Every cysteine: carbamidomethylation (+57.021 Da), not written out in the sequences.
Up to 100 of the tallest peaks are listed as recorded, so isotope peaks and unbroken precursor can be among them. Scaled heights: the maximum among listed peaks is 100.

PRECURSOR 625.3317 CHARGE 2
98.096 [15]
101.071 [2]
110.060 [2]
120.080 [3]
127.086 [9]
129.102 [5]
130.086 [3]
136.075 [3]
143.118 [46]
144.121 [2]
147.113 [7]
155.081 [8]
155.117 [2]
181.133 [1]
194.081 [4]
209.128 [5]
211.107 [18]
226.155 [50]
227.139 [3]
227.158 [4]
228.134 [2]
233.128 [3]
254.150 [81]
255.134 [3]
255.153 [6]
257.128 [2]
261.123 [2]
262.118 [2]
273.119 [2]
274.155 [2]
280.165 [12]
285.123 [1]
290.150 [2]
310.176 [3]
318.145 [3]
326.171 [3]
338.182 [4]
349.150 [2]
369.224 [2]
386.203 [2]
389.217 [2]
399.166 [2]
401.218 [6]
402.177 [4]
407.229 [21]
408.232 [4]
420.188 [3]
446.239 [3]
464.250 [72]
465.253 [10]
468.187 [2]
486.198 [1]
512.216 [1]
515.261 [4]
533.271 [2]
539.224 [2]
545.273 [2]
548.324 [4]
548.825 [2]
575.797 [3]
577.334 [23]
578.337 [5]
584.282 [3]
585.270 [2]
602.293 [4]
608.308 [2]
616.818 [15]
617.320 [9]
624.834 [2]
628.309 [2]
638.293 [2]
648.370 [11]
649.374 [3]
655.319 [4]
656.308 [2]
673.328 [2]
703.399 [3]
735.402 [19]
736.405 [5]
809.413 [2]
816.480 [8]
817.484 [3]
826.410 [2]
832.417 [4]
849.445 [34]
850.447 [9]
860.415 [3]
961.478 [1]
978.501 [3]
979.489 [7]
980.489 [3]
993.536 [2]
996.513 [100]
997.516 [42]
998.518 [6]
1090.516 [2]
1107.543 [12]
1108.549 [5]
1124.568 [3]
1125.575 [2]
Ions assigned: 147.113 [y1], 310.176 [y2], 407.229 [y3], 464.250 [y4], 577.334 [y5], 648.370 [y6], 735.402 [y7], 849.445 [y8], 996.513 [y9], 1124.568 [y10], 254.150 [b2], 401.218 [b3], 515.261 [b4], 602.293 [b5], 673.328 [b6], 129.102 [y1-H2O], 130.086 [y1-NH3], 389.217 [y3-H2O], 446.239 [y4-H2O], 832.417 [y8-NH3], 978.501 [y9-H2O], 979.489 [y9-NH3], 1107.543 [y10-NH3], 584.282 [b5-H2O], 585.270 [b5-NH3], 655.319 [b6-H2O], 656.308 [b6-NH3], 826.410 [b8-NH3], 98.096 [a1], 226.155 [a2], 616.818 [precursor-NH3^2+], 127.086 [int GP-CO], 155.081 [int GP], 233.128 [int PY-CO], 261.123 [int PY], 262.118 [int FN], 273.119 [int NSA], 318.145 [int GPY], 349.150 [int FNS], 386.203 [int NSAI], 420.188 [int FNSA], 101.071 [Imm-Q], 120.080 [Imm-F], 136.075 [Imm-Y], 227.158 [a2 M+1], 255.153 [b2 M+1], 408.232 [y3 M+1], 465.253 [y4 M+1], 578.337 [y5 M+1], 617.320 [precursor-NH3^2+ M+1], 649.374 [y6 M+1], 736.405 [y7 M+1], 850.447 [y8 M+1], 980.489 [y9-NH3 M+1], 997.516 [y9 M+1], 998.518 [y9 M+2], 1108.549 [y10-NH3 M+1], 1125.575 [y10 M+1]
Proposed peptides:
1. (+26)-VQFNSAIGPYK [fair, 80%]
Measured neutral mass: 1248.649 Da

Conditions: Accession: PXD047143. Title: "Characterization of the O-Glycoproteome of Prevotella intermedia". Sample species: Prevotella intermedia ATCC 25611 = DSM 20706. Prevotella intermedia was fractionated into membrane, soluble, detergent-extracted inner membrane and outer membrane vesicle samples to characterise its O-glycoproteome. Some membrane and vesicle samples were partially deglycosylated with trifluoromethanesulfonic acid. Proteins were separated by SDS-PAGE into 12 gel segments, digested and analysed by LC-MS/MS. The proteins underwent trypsin digestion. Data acquired on Orbitrap Fusion Lumos.